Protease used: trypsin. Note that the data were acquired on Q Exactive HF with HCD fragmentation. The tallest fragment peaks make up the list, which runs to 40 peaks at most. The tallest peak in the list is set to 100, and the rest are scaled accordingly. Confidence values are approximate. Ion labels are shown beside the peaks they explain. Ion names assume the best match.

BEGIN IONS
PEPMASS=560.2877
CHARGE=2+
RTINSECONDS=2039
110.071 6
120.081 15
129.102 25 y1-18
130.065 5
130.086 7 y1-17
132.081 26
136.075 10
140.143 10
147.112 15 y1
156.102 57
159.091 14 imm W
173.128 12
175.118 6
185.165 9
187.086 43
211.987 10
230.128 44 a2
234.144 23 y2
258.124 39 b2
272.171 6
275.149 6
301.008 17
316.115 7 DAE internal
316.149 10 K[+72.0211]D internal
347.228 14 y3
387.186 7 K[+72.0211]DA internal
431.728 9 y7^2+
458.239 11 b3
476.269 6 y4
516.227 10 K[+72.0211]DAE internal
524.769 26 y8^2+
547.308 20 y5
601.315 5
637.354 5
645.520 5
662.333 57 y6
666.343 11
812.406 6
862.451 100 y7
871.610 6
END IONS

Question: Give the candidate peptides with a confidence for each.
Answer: AWK[+72.0211]DAEISK
Match confidence: very likely, 90%